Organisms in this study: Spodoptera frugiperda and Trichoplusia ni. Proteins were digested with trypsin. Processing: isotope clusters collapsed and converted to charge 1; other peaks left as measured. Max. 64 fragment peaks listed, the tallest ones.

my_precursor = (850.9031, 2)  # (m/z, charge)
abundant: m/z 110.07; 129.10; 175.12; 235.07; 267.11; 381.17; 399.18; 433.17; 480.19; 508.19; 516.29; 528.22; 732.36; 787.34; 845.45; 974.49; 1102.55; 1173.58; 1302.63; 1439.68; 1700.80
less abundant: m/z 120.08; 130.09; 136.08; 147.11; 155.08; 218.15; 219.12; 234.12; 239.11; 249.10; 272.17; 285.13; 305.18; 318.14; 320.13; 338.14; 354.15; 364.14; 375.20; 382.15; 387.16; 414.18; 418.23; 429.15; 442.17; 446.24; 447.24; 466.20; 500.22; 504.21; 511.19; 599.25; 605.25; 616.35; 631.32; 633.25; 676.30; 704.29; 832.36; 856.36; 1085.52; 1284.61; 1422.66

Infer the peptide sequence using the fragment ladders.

Since the precursor at m/z 850.9031 has charge 2+, its neutral mass is 1699.792 Da.

Reading from the C-terminal end, the y series starts at water plus a proton (19.018):
y1 175.12: +156.10 = R
y ion 516.29: +341.17 = a gap, not read here
y ion 631.32: +115.03 = D
y ion 732.36: +101.04 = T
y ion 845.45: +113.09 = L/I
y ion 974.49: +129.04 = E
y ion 1102.55: +128.06 = Q
y ion 1173.58: +71.03 = A
y ion 1302.63: +129.05 = E
y ion 1439.68: +137.05 = H
From: last y ion; to: whole peptide (MH+); difference: 261.12 = a mass that would fit F + N

b ions, from the N-terminus, starting at a proton (1.007):
b ion 399.18: +398.17 = a gap, not read here
b ion 528.22: +129.04 = E
b ion 599.25: +71.03 = A
b ion 856.36: +257.11 = a mass that would fit A + W, or E + Q

What the steps support is [261.12 Da]HEAQELTD[341.17 Da]R; they leave the rest open. Read L as L or I.

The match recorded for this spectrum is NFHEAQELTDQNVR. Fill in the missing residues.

261.12 = NF (calculated 261.111)
341.17 = QNV (calculated 341.170)
Peptide mass: 1699.791 Da (calculated).

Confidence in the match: very strong, 99%
Matched peaks: 110.07 Imm-H | 120.08 Imm-F | 175.12 y1 | 234.12 a2 | 239.11 HE-CO internal | 249.10 HE-H2O internal | 267.11 HE internal | 320.13 HEA-H2O internal | 338.14 HEA internal | 381.17 b3-H2O | 382.15 b3-NH3 | 399.18 b3 | 414.18 FHE internal | 466.20 HEAQ internal | 511.19 b4-NH3 | 516.29 y4 | 528.22 b4 | 599.25 b5 | 631.32 y5 | 732.36 y6 | 845.45 y7 | 856.36 b7 | 974.49 y8 | 1085.52 y9-NH3 | 1102.55 y9 | 1173.58 y10 | 1284.61 y11-H2O | 1302.63 y11 | 1422.66 y12-NH3 | 1439.68 y12 | 1700.80 parent